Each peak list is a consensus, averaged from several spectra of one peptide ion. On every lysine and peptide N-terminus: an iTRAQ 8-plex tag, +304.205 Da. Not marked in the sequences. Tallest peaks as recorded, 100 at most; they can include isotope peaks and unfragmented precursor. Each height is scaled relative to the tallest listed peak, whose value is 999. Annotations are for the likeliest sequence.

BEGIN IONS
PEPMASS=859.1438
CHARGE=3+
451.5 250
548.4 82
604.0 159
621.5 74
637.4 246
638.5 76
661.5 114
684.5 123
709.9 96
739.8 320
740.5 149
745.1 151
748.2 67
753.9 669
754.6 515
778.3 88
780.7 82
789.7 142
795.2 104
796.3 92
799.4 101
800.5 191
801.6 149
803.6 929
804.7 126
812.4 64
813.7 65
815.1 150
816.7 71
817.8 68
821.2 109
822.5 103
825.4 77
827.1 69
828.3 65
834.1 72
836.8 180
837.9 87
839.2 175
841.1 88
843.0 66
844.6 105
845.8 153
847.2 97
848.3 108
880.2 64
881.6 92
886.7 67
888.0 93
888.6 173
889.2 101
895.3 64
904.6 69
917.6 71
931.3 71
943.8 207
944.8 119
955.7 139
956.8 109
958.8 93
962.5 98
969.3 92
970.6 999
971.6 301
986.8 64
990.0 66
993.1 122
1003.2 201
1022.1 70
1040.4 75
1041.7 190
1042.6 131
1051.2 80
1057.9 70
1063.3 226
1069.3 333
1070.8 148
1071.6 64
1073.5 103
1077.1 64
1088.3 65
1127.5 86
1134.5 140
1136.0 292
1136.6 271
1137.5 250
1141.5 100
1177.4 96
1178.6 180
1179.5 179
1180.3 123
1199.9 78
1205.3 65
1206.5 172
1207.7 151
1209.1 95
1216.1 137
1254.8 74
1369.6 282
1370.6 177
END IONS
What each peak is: 451.5 is y1 | 637.4 is y2 | 800.5 is y3 | 970.6 is y5 | 1069.3 is y6 | 604.0 is y7^2+ | 799.4 is y10^2+ | 848.3 is y11^2+ | 1051.2 is y15^2+ | 881.6 is b6 | 1141.5 is b8 | 1254.8 is b9 | 1369.6 is b10 | 753.9 is b11^2+ | 803.6 is b12^2+ | 888.6 is b14^2+ | 1063.3 is b16^2+ | 661.5 is b4 or y8^2+ | 638.5 is y2 13C | 971.6 is y5 13C | 1370.6 is b10 13C
Interpretation: GLSVYGPYLDHVLGYWK - 99%
Molecular formula: C110[13C]14H183N27[15N]2O30
Bond coverage: 11 of 16
Protein's organism: Arabidopsis thaliana
Residues whose order the peaks leave open: G1-L2, S3-G6, L13-G14

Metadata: Material from Arabidopsis thaliana was analysed. Peptide fragmentation: CID. MS2 resolution: low (0.5 m/z tolerance).